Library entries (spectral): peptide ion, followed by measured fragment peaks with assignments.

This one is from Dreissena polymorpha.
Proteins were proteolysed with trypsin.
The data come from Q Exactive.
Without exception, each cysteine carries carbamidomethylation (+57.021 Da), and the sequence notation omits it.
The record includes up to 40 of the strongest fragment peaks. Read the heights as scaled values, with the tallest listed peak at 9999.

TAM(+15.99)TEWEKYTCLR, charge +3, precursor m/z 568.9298
120.081  6220
129.103  9999
130.087  3584
136.075  3859 Y immonium
143.118  2185
145.097  8080 a2
147.113  5078
157.134  7353
159.091  2873 W immonium
173.091  2746 b2
175.119  5073 y1
183.113  1784
185.092  1583
185.129  6562
187.144  3896
200.139  3515
201.123  2162
228.134  926
276.169  1742
294.181  6889
442.734  1388
456.731  945
549.280  3405 y4
554.281  2350
652.852  7172
693.829  1472
701.837  1875
712.348  5834 y5
734.845  1540
795.436  2903
796.450  898
840.439  3618 y6
884.461  944
908.529  2495
912.450  2095
969.475  2815 y7
983.522  1941
1011.527  3889
1155.560  2514 y8
1158.597  911
Assignment confidence: 99%

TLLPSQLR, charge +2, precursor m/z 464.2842
70.066  2732 P immonium
72.081  1572
74.061  596 a1
84.045  1027 Q-NH3 immonium
84.081  1839
86.091  269
86.097  8202 L/I immonium
101.071  754 Q immonium
102.055  291
120.081  3000
127.086  811
129.102  1882
130.086  696
136.075  891
140.070  246
143.117  761
147.113  1097
150.058  1071
175.119  1606 y1
177.102  787
187.144  9149 a2
201.122  262
215.139  7123 b2
223.065  233
269.139  559
270.124  285
287.150  290
297.132  611
300.676  2651 y5++
313.151  238 internal PSQ
359.026  579
361.025  2610
431.085  958
446.184  317
503.290  917 y4
515.269  329
582.331  343 y5-H2O
583.320  646 y5-NH3
600.346  9999 y5
713.431  2510 y6
Assignment confidence: 95%

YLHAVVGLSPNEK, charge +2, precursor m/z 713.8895
110.072  9999 H immonium
120.081  1269
127.087  1590
129.102  5722 y1-H2O
130.086  1232 y1-NH3
136.076  5039 Y immonium
147.112  1988 y1
175.118  2304
181.108  1241 internal HA-CO
207.113  3786
209.104  4331 internal HA
209.139  1257
212.104  1350 internal PN
223.155  962 internal LH-CO
235.107  2091
249.159  1302 a2
251.150  1163 internal LH
258.145  1017 y2-H2O
276.157  1274 y2
290.160  563
308.171  1736 internal HAV
322.188  570 internal LHA
341.145  1041 internal PNE
396.201  1020 b3-H2O
407.236  1094
414.213  6025 b3
485.253  2370 b4
487.251  5937 y4
569.325  1261
574.282  2766 y5
575.813  3144 y11++
584.319  1824 b5
633.327  1431
692.865  589
744.395  3774 y7
843.458  4216 y8
942.526  3396 y9
1013.560  3359 y10
1029.474  1226
1093.474  973
Assignment confidence: 99%